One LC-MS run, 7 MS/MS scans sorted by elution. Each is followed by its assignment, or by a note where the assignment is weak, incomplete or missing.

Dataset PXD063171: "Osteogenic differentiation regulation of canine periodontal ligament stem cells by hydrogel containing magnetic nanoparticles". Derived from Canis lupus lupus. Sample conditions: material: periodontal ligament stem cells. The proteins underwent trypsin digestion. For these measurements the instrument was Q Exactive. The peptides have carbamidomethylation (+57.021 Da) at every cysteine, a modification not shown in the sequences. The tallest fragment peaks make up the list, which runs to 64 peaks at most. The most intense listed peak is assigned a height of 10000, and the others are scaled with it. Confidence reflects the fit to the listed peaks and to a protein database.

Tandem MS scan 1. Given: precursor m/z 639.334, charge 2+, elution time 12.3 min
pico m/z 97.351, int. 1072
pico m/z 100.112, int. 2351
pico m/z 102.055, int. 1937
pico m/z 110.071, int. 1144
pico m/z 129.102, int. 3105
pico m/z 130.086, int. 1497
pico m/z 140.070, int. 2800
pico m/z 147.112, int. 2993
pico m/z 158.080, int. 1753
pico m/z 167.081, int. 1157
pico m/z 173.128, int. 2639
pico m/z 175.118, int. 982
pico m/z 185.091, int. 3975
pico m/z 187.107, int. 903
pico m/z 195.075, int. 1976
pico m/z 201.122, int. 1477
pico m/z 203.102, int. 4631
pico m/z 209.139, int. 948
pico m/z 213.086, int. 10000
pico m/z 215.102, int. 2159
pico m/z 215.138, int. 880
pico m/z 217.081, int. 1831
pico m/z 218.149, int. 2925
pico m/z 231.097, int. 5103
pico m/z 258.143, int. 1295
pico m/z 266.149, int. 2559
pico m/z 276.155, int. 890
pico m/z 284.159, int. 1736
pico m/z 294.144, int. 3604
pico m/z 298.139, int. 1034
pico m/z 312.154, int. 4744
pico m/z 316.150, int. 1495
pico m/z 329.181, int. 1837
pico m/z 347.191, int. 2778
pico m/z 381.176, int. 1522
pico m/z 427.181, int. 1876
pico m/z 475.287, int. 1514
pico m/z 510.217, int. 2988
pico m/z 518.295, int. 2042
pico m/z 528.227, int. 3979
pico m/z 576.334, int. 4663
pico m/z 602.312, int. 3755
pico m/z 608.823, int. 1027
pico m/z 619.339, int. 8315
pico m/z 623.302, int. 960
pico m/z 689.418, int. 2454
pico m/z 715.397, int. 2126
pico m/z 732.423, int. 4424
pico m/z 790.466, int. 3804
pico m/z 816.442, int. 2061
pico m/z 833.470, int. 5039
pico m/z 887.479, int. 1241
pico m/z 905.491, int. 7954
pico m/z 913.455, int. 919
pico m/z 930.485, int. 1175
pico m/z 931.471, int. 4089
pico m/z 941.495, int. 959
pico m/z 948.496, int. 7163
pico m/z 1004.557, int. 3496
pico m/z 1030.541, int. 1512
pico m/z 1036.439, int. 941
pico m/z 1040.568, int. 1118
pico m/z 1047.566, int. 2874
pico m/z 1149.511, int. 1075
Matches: {"TEVDKTQEVTK": 0.80}
Measured neutral mass: 1276.653 Da
Peak labels:
102.055	imm. E
129.102	y1-H2O
130.086	y1-NH3
147.112	y1
203.102	a2
213.086	b2-H2O
231.097	b2
312.154	b3-H2O
427.181	b4-H2O
816.442	y7-NH3
833.470	y7
930.485	y8-H2O
931.471	y8-NH3
948.496	y8
1030.541	y9-NH3
1047.566	y9

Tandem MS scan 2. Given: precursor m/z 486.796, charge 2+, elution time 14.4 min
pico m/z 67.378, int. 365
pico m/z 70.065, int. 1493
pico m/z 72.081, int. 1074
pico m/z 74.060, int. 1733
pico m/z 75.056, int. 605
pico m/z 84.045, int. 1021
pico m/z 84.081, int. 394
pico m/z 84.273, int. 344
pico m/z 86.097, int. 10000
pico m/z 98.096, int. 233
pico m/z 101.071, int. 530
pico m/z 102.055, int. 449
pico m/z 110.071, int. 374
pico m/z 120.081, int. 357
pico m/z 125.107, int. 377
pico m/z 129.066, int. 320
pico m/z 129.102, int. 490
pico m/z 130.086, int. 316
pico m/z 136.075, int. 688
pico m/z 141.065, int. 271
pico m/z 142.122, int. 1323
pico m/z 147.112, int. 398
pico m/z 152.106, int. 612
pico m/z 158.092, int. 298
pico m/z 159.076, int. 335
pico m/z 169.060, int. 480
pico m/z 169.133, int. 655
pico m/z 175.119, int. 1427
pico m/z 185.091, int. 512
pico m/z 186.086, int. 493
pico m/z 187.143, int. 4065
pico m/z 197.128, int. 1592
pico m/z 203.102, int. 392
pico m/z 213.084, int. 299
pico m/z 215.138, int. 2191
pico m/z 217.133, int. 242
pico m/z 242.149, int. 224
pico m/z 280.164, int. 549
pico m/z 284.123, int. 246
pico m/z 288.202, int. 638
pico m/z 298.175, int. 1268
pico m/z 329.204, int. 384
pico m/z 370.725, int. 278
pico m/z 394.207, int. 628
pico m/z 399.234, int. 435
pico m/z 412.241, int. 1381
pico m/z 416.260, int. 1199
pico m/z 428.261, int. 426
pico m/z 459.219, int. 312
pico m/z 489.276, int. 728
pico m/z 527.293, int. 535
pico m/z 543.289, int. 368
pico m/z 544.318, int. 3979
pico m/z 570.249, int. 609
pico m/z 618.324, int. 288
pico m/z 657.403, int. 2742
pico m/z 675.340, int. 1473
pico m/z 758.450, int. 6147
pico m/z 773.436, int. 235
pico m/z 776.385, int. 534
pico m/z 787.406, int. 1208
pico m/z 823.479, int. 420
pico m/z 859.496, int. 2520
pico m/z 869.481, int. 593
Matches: {"LTTLQQLR": 0.99}
Calculated mass: 971.5764 Da; Intensity explained: 66%; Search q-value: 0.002; Protein match: V-type proton ATPase subunit a (TCIRG1, A0A8C0S1E8); Measured neutral mass: 971.577 Da
Peak labels:
74.060	imm. T
84.045	imm. Q-NH3
86.097	imm. L/I
101.071	imm. Q
158.092	y1-NH3
175.119	y1
185.091	int(TT-H2O)
187.143	a2
197.128	b2-H2O
203.102	int(TT)
215.138	b2
242.149	int(LQ)
288.202	y2
298.175	b3-H2O
329.204	y5^2
370.725	y6-H2O^2
399.234	y3-NH3
416.260	y3
527.293	y4-NH3
544.318	y4
657.403	y5
758.450	y6
859.496	y7

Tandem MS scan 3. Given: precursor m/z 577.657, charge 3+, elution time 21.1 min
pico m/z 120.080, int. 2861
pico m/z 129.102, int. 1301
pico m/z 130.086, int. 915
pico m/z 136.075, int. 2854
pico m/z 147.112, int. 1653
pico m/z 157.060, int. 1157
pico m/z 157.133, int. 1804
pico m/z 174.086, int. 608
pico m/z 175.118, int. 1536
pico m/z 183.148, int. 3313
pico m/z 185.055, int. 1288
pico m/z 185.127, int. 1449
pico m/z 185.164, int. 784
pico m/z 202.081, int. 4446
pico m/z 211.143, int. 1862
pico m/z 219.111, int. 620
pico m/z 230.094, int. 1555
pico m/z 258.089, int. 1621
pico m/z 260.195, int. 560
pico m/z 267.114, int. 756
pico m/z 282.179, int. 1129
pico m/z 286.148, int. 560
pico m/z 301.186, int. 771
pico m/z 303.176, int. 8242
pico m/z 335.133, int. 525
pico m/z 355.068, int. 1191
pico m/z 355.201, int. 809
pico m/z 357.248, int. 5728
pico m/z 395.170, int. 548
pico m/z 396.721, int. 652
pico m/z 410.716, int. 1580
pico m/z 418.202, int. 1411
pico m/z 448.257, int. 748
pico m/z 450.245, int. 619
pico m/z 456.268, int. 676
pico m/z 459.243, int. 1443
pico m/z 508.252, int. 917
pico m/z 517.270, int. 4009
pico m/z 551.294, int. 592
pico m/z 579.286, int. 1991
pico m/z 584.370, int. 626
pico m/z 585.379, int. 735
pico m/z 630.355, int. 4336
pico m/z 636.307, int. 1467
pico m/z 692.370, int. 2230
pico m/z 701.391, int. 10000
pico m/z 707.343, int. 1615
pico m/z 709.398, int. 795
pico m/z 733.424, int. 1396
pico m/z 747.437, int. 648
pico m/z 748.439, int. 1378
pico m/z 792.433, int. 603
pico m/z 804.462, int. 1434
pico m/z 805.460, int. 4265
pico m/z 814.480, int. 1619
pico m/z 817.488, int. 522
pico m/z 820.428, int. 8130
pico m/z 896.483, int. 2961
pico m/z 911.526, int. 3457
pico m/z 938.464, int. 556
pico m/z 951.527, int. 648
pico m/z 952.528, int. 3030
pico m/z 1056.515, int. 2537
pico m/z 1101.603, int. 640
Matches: not identified
Measured neutral mass: 1729.949 Da

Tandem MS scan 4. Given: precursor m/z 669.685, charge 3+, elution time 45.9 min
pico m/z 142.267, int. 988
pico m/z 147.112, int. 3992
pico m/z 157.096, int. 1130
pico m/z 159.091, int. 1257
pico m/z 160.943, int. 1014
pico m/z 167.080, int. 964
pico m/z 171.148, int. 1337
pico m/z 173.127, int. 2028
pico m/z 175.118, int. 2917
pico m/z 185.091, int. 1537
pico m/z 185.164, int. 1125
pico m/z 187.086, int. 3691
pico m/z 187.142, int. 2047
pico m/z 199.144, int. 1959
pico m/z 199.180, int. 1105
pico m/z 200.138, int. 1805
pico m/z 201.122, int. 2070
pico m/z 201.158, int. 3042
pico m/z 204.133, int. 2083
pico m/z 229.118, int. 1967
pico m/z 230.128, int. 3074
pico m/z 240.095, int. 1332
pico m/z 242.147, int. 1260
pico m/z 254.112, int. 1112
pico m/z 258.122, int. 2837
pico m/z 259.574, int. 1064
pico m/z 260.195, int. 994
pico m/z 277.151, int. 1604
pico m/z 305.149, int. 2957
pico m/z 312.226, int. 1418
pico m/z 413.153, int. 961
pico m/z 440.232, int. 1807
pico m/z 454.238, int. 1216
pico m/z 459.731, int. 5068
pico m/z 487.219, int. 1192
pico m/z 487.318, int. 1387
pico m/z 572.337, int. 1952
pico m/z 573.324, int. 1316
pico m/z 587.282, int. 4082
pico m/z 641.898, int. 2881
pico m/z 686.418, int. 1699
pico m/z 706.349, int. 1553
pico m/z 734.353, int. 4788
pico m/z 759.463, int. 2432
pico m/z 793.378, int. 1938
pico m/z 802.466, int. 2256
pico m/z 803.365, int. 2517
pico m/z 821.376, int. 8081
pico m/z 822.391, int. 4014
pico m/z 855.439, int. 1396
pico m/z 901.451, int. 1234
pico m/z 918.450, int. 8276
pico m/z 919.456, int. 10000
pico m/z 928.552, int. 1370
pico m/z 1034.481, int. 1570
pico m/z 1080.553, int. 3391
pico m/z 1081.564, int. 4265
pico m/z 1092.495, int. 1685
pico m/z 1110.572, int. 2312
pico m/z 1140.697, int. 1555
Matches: not identified
Measured neutral mass: 2006.033 Da

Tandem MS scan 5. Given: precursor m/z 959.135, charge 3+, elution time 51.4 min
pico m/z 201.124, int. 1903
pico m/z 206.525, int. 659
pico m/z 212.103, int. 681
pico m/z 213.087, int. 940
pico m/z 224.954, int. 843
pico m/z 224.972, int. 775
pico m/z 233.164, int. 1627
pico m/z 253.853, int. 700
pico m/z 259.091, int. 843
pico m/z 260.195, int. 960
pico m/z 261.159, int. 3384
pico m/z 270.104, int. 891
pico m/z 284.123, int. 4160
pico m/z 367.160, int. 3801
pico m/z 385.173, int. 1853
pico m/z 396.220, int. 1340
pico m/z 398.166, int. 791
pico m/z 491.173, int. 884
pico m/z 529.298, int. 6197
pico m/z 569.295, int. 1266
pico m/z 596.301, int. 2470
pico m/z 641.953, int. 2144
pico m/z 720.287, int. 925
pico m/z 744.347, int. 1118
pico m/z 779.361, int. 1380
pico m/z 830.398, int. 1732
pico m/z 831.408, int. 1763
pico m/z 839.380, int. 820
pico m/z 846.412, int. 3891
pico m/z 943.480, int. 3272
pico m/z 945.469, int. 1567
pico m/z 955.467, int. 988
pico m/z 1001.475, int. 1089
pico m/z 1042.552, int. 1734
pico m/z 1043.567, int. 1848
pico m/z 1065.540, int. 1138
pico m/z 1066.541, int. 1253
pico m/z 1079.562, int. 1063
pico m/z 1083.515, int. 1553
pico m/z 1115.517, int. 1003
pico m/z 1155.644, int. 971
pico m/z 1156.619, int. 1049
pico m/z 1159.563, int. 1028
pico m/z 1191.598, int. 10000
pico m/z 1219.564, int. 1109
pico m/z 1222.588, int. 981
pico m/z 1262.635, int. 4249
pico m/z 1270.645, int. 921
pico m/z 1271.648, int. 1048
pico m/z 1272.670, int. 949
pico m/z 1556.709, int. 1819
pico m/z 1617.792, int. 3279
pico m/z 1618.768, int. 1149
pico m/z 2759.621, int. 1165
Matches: no peptide assigned
Measured neutral mass: 2874.383 Da

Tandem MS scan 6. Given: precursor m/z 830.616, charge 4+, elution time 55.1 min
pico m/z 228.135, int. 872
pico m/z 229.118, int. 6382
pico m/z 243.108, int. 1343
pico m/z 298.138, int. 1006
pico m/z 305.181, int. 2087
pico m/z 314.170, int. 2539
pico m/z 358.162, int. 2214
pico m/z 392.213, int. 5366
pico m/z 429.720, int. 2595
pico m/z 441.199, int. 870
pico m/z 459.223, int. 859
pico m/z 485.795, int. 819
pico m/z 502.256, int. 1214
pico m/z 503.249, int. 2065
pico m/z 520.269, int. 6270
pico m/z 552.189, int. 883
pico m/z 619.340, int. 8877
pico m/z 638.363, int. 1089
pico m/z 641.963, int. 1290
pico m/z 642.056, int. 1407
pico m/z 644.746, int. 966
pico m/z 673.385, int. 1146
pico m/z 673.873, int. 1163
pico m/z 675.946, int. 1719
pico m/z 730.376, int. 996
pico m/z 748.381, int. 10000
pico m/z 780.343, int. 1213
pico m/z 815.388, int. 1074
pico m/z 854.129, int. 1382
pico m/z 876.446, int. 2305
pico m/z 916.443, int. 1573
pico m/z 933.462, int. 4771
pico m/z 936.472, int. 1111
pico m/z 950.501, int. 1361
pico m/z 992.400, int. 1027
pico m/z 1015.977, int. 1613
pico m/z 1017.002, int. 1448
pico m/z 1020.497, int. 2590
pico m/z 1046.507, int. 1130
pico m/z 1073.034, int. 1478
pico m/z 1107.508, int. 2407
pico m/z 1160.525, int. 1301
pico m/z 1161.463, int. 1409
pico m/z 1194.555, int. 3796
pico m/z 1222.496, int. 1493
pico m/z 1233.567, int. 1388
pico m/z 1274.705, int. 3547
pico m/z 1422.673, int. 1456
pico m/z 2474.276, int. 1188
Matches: unassigned
Measured neutral mass: 3318.435 Da

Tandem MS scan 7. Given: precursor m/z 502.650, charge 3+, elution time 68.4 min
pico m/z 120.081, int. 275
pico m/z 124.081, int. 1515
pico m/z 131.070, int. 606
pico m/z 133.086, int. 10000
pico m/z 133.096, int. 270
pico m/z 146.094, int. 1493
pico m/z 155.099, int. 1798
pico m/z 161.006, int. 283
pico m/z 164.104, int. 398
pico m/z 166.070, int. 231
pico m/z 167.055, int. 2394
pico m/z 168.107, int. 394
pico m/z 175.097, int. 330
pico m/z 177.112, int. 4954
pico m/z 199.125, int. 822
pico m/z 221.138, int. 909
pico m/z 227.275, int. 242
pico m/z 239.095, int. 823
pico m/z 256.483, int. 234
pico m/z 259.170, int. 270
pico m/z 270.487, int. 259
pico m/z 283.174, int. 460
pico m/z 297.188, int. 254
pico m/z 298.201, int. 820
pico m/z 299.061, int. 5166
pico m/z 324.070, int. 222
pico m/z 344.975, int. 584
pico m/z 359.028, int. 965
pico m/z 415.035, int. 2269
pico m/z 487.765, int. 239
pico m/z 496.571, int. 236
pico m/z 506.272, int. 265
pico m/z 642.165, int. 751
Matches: no confident match
Measured neutral mass: 1504.928 Da